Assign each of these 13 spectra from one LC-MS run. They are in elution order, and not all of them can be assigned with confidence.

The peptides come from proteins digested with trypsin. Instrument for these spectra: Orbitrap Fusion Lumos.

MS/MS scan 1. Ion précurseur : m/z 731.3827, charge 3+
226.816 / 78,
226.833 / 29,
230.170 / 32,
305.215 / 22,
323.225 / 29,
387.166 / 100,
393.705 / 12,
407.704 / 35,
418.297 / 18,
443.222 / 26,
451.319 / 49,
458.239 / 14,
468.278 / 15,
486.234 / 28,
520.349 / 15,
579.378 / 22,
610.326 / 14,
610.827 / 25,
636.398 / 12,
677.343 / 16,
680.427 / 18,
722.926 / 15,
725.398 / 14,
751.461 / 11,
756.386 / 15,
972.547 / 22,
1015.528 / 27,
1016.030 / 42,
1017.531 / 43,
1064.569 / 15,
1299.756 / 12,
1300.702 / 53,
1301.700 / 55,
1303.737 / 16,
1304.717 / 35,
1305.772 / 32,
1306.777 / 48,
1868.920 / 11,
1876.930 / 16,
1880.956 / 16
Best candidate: (tmtpro)-QEDHAIEPGAQEMK(tmtpro) as its M+1 isotope
Posterior probability: 75%
Fragment matches: 305.215 -> intact tag, 407.704 -> b_4^2, 443.222 -> b_5^2, 451.319 -> y_1, 677.343 -> b_3, 1064.569 -> y_7

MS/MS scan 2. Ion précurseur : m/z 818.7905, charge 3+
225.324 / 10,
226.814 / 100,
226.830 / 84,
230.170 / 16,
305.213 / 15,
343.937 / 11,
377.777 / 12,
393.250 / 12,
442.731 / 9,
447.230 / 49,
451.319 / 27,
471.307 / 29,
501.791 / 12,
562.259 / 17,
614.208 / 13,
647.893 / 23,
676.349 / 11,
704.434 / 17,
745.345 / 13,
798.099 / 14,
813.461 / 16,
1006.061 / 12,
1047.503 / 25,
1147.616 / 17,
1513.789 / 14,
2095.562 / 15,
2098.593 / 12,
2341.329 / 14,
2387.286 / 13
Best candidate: (tmtpro)-GFK(tmtpro)PQQIAATELN(deam)GNTR
Posterior probability: 90%
Mods: a TMTpro tag on the N-terminus, a TMTpro tag on K3 and deamidation on N13 | Error: -1.1 ppm | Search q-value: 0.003
Fragment matches: 305.213 -> intact tag, 447.230 -> y_4, 471.307 -> b_3^2, 562.259 -> y_5, 647.893 -> b_6^2, 704.434 -> b_7^2, 1047.503 -> y_10

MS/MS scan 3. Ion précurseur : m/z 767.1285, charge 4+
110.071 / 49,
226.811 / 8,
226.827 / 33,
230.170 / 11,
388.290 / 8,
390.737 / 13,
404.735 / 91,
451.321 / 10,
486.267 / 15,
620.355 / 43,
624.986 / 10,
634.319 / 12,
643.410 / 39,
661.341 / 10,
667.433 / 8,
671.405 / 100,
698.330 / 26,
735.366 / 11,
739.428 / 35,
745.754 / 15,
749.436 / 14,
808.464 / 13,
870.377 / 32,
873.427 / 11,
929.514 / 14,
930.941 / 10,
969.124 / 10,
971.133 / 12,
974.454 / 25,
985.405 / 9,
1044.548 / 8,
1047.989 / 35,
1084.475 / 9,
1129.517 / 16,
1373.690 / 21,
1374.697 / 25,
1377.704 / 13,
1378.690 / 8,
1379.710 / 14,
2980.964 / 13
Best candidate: (tmtpro)-VD(-h2o)GLHYFSDNK(tmtpro)DVDGDQTYMR
Posterior probability: 85%
Mods: a TMTpro tag on the N-terminus, dehydration on D2 and a TMTpro tag on K11 | Error: +0.1 ppm | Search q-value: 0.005
Fragment matches: 110.071 -> immonium H, 404.735 -> b_5^2, 486.267 -> b_6^2, 643.410 -> a_4, 661.341 -> b_12^3, 671.405 -> b_4, 698.330 -> y_5, 808.464 -> b_5, 870.377 -> y_7, 873.427 -> y_12^2, 930.941 -> y_13^2, 974.454 -> y_14^2, 985.405 -> y_8, 1047.989 -> y_15^2, 1084.475 -> y_9, 1129.517 -> y_16^2

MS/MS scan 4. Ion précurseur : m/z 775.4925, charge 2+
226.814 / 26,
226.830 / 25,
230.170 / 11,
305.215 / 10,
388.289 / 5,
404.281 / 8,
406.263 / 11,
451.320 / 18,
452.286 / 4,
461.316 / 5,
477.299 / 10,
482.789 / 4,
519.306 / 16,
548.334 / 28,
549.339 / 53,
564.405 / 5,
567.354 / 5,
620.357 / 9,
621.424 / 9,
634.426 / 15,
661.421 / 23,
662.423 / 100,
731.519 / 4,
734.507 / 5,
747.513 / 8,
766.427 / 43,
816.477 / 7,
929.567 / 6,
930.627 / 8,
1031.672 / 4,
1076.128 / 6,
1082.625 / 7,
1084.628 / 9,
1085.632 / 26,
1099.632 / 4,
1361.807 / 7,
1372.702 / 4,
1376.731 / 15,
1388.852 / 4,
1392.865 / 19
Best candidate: (tmtpro)-VDTPVIGLK(tmtpro)
Posterior probability: 99%
Mods: a TMTpro tag on the N-terminus and a TMTpro tag on K9 | Error: -2.0 ppm | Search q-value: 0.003
Fragment matches: 305.215 -> intact tag, 404.281 -> b_1, 451.320 -> y_1, 519.306 -> b_2, 564.405 -> y_2, 620.357 -> b_3, 621.424 -> y_3, 734.507 -> y_4, 816.477 -> b_5, 929.567 -> b_6, 930.627 -> y_6, 1031.672 -> y_7

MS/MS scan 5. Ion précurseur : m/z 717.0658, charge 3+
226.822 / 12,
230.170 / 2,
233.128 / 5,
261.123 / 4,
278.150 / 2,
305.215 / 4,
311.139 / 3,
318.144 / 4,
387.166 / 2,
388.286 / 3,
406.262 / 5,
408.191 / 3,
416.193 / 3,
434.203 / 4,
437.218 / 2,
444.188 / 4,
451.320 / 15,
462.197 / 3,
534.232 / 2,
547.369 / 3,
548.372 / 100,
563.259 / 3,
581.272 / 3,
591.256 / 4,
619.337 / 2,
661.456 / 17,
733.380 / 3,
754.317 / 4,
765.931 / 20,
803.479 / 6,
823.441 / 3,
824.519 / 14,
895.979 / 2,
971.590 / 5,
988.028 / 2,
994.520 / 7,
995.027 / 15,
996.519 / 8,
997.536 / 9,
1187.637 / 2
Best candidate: (tmtpro)-AQN(deam)NIVNMRPYALALR
Posterior probability: 75%
Fragment matches: 305.215 -> intact tag, 619.337 -> b_3, 733.380 -> b_4, 765.931 -> y_13^2, 803.479 -> y_7, 823.441 -> y_14^2, 895.979 -> b_13^2, 988.028 -> b_15^2, 1187.637 -> y_10-17

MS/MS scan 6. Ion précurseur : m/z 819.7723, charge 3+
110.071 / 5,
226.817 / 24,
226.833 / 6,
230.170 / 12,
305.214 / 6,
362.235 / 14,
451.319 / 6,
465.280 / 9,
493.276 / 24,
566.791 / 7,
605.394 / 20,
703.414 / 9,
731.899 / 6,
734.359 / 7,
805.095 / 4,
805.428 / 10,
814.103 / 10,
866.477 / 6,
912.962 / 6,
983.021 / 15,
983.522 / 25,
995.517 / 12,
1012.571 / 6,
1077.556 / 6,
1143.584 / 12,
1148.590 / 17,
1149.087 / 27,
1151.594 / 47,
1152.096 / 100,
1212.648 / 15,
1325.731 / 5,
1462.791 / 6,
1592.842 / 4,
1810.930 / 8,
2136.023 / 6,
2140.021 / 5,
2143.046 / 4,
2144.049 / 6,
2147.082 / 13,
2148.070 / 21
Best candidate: (tmtpro)-GMPLYEHIAELNGTPGK(tmtpro), carrying a sodium ion in place of a proton (+21.982 Da) at an undetermined site
Posterior probability: 90%
Fragment matches: 110.071 -> immonium H, 305.214 -> intact tag, 362.235 -> b_1, 451.319 -> y_1, 465.280 -> a_2, 493.276 -> b_2, 566.791 -> b_7^2, 605.394 -> y_3, 703.414 -> b_4, 731.899 -> y_11^2, 734.359 -> b_10^2, 814.103 -> precursor-17^3, 866.477 -> b_5, 983.021 -> y_15^2, 983.522 -> y_15^2 isotope, 995.517 -> b_6, 1212.648 -> y_9, 1325.731 -> y_10, 1462.791 -> y_11

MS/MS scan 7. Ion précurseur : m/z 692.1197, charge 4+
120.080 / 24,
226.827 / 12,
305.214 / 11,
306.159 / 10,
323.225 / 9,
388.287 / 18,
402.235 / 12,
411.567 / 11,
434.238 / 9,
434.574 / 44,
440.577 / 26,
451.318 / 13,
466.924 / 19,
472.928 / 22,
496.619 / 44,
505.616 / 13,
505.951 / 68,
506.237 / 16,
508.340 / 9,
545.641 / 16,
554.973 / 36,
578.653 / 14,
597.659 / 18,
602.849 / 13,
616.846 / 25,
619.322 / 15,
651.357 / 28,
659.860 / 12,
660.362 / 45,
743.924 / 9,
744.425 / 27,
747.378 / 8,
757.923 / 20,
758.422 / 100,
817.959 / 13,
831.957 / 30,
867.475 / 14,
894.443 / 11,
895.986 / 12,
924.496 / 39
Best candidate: EQFGK(tmtpro)PIAHFQGVQFQLAEMR
Posterior probability: 85%
Mods: a TMTpro tag on K5 | Error: +1.9 ppm | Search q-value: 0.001 | Protein: Short/branched chain specific acyl-CoA dehydrogenase, mitochondrial (Bd1973, Q6MLN4)
Fragment matches: 120.080 -> immonium F, 305.214 -> intact tag, 306.159 -> y_2, 506.237 -> y_4, 619.322 -> y_5, 659.860 -> y_20^4, 747.378 -> y_6, 894.443 -> y_7

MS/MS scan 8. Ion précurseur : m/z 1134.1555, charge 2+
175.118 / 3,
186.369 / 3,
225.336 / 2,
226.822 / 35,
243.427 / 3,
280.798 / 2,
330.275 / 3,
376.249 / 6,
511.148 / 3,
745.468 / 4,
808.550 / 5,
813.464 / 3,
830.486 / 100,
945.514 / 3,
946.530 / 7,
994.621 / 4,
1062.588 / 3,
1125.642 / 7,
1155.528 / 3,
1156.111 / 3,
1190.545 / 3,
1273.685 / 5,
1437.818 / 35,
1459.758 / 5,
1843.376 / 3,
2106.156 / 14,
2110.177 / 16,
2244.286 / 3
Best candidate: (tmtpro)-AK(tmtpro)GQ(deam)SLQDPFLNALR
Posterior probability: 85%
Mods: a TMTpro tag on the N-terminus, a TMTpro tag on K2 and deamidation on Q4 | Error: +1.5 ppm | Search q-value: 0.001
Fragment matches: 175.118 -> y_1, 376.249 -> b_1, 808.550 -> b_2, 813.464 -> y_7-17, 830.486 -> y_7, 945.514 -> y_8, 946.530 -> y_14^2, 994.621 -> b_4, 1125.642 -> precursor-17^2, 1273.685 -> y_11, 1437.818 -> b_8, 1459.758 -> y_13

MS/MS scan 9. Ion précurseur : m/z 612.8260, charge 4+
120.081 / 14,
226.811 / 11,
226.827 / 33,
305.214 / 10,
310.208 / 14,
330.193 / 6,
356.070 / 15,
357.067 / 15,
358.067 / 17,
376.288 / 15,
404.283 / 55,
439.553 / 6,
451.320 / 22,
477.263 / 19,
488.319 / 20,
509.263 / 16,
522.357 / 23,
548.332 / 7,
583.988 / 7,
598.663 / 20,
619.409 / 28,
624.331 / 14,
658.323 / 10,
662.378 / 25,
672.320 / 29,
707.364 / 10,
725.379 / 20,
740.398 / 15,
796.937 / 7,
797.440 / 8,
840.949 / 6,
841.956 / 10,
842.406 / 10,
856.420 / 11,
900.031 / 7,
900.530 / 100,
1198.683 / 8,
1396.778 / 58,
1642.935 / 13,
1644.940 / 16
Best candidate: (tmtpro)-GDFTMIGGTHPIEFPAK(tmtpro), carrying a sodium ion in place of a proton (+21.982 Da) at an undetermined site
Posterior probability: 90%
Protein: YCE I like family protein (Bd2001, Q6MLK7)
Fragment matches: 120.081 -> immonium F, 305.214 -> intact tag, 310.208 -> y_3^2, 451.320 -> y_1, 477.263 -> b_2, 522.357 -> y_2, 619.409 -> y_3, 624.331 -> b_3, 707.364 -> b_4-18, 725.379 -> b_4, 740.398 -> y_11^2, 796.937 -> y_12^2, 797.440 -> y_12^2 isotope, 856.420 -> b_5

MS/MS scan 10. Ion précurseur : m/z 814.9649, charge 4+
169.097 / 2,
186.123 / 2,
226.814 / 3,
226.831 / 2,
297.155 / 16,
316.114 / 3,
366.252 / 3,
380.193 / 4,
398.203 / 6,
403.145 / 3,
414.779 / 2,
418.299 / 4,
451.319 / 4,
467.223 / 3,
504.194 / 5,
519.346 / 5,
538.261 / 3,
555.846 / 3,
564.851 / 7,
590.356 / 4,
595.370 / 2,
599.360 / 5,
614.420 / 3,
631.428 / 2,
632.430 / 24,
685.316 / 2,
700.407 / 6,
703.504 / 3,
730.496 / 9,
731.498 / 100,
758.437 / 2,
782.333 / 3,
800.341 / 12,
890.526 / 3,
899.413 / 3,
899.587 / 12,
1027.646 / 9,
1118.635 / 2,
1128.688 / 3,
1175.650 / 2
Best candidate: (tmtpro)-LK(tmtpro)EYN(deam)AAPPLQGFGISAPDQVK(tmtpro)
Posterior probability: 55%
Fragment matches: 418.299 -> b_1, 451.319 -> y_1, 700.407 -> b_7^2, 890.526 -> y_5, 1175.650 -> b_17-17^2

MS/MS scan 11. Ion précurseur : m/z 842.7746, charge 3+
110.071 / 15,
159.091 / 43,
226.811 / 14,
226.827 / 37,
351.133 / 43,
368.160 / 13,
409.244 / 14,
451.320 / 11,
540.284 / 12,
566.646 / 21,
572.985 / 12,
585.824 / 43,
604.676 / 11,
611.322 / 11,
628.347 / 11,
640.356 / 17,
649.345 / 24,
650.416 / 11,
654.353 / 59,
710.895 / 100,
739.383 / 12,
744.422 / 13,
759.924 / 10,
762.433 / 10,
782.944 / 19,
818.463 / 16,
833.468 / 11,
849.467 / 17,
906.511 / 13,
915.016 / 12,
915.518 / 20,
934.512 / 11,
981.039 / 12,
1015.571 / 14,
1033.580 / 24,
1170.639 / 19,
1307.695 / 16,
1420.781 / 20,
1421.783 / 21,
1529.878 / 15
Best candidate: (tmtpro)-ATGDIATVHHLPPTLMAQWY
Posterior probability: 99%
Mods: a TMTpro tag on the N-terminus | Error: -1.7 ppm | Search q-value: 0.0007
Fragment matches: 110.071 -> immonium H, 159.091 -> immonium W, 368.160 -> y_2, 409.244 -> internal LPPT, 540.284 -> internal PPTLM, 585.824 -> b_9^2, 611.322 -> internal PPTLMA, 649.345 -> b_4, 654.353 -> b_10^2, 710.895 -> b_11^2, 744.422 -> b_5-18, 762.433 -> b_5, 833.468 -> b_6, 849.467 -> b_14-18^2, 915.016 -> b_15^2, 915.518 -> b_15^2 isotope, 934.512 -> b_7, 1015.571 -> b_8-18, 1033.580 -> b_8, 1170.639 -> b_9, 1307.695 -> b_10, 1420.781 -> b_11, 1421.783 -> b_11 isotope

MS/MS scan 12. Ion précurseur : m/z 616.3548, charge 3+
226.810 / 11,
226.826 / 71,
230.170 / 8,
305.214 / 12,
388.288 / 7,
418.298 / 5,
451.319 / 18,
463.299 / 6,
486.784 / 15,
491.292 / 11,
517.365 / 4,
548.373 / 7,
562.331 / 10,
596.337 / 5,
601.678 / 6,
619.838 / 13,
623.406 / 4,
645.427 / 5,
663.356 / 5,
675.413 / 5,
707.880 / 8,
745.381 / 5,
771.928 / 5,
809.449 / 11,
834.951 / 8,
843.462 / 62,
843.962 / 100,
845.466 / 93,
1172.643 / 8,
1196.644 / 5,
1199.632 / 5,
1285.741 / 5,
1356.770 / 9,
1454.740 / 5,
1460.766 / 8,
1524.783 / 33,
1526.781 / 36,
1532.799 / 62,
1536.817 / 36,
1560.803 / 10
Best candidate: (tmtpro)-WALAEVVETAK(tmtpro) with a sodium ion in place of a proton (+21.982 Da) (unlocalised)
Posterior probability: 40%
Fragment matches: 305.214 -> intact tag, 451.319 -> y_1, 463.299 -> a_1, 486.784 -> y_6^2, 491.292 -> b_1, 562.331 -> b_2, 623.406 -> y_3, 675.413 -> b_3, 1172.643 -> y_8, 1285.741 -> y_9, 1356.770 -> y_10

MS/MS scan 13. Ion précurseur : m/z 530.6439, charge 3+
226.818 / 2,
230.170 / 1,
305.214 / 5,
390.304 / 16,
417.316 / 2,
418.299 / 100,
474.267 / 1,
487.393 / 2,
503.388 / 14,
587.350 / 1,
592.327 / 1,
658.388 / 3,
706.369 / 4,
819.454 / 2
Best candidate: (tmtpro)-TGENLLALLEGR
Posterior probability: 90%
Mods: a TMTpro tag on the N-terminus | Error: -0.7 ppm | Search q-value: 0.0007
Fragment matches: 305.214 -> intact tag, 474.267 -> y_4, 587.350 -> y_5, 592.327 -> b_3, 658.388 -> y_6, 706.369 -> b_4, 819.454 -> b_5